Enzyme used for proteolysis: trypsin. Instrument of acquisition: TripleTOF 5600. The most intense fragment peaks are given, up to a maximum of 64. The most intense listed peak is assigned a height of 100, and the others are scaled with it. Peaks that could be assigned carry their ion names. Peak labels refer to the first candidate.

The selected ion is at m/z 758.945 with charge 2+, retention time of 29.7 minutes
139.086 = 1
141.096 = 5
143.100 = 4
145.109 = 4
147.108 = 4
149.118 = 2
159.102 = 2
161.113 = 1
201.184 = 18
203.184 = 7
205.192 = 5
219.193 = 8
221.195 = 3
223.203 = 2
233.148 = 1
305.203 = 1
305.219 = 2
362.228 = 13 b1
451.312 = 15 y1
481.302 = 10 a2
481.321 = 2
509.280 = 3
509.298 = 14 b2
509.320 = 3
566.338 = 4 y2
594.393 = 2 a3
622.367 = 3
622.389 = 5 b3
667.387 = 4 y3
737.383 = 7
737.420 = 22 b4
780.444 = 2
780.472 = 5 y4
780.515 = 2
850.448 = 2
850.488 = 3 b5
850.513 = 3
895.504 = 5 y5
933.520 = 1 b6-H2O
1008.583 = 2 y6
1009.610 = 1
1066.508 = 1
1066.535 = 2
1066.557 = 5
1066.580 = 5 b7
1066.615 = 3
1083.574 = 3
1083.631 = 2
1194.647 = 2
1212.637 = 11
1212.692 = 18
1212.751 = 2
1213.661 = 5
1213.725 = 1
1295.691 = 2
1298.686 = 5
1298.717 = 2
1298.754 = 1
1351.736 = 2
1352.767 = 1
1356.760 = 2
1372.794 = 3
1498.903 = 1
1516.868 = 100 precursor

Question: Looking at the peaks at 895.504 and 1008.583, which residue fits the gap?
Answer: They sit 113.079 apart, and that matches leucine or isoleucine (L/I) (residue mass 113.084).

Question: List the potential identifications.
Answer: (itraq8)-GFIDLTDK(itraq8)
Estimated probability: 99%